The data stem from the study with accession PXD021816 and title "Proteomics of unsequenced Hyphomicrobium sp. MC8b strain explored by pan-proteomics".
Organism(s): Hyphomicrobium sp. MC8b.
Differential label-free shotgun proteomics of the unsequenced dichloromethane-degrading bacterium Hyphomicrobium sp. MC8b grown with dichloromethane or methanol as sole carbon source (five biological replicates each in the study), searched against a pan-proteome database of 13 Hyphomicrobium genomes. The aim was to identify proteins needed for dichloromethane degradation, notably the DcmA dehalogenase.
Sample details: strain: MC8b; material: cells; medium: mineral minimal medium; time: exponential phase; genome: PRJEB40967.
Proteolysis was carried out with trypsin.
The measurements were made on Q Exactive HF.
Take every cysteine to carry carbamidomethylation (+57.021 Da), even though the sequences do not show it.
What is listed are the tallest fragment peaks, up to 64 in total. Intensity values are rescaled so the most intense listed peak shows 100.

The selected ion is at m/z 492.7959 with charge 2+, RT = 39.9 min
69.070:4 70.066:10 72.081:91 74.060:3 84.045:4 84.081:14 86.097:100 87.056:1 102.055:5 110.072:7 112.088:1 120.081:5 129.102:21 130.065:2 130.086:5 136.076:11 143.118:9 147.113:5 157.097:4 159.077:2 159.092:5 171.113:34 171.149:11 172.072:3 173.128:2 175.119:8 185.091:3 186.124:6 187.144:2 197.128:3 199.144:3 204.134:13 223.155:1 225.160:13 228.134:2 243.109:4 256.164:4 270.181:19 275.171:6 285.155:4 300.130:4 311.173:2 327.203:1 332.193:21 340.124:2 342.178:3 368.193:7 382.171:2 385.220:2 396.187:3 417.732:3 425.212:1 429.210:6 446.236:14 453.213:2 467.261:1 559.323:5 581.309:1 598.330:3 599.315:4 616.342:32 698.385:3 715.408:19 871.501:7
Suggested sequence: IGVVGLNGAGK 0.99
Calculated monoisotopic mass: 983.5764 Da | Intensity explained: 80% | Cleavages seen: 10 of 10 | Source protein: Energy-dependent translational throttle protein EttA (ettA, N0B6I2) | Position in protein: 37-47 | Observed mass: 983.577 Da
Peak annotations: 147.113 -> y1, 204.134 -> y2, 275.171 -> y3, 332.193 -> y4, 446.236 -> y5, 559.323 -> y6, 616.342 -> y7, 715.408 -> y8, 871.501 -> y10, 171.113 -> b2, 270.181 -> b3, 129.102 -> y1-H2O, 130.086 -> y1-NH3, 186.124 -> y2-H2O, 429.210 -> y5-NH3, 599.315 -> y7-NH3, 698.385 -> y8-NH3, 143.118 -> a2, 157.097 -> int. GV, 171.149 -> int. VV-CO, 172.072 -> int. NG, 199.144 -> int. VV, 228.134 -> int. LN, 243.109 -> int. NGA, 256.164 -> int. GVV, 285.155 -> int. GLN, 300.130 -> int. NGAG, 342.178 -> int. GLNG, 72.081 -> V immonium, 84.081 -> K-NH3 immonium, 86.097 -> L/I immonium, 87.056 -> N immonium